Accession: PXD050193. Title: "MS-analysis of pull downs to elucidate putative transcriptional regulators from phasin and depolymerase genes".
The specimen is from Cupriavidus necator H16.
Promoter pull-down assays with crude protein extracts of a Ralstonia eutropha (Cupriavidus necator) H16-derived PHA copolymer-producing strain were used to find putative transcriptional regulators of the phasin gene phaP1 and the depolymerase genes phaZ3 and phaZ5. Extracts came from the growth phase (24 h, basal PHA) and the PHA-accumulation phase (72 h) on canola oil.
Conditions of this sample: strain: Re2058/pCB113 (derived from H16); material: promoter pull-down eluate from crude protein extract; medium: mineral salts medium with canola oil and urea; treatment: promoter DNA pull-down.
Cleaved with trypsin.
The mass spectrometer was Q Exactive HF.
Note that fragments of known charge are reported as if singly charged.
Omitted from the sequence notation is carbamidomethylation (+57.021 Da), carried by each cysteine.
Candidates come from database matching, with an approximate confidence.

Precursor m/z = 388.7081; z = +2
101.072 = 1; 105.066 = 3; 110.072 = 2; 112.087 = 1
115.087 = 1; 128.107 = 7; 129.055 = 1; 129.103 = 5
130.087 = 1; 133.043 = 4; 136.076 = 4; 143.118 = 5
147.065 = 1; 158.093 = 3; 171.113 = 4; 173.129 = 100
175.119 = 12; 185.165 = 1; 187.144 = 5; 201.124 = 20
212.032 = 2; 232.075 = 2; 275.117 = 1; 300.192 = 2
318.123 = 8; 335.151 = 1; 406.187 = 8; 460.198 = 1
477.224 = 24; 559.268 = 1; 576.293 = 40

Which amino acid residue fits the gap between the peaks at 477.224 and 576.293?
Measured gap 99.069 versus residue mass 99.068: a match to valine (V).

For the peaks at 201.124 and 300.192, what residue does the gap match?
The interval measures 99.068 and matches valine (V), residue mass 99.068.

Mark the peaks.
y1: 175.12
y2: 335.15
y3: 406.19
y4: 477.22
y5: 576.29
b2: 201.12
b3: 300.19
y1-NH3: 158.09
y2-NH3: 318.12
y4-NH3: 460.20
y5-NH3: 559.27
a2: 173.13
int. VA-CO: 143.12
int. VA: 171.11
int. AC: 232.08
Imm-R-NH3: 112.09
Imm-C(cam): 133.04

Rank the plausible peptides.
1. SIVAACR (prob. 0.99)

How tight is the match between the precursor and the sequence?
+0.8 ppm, based on a calculated m/z of 388.7078.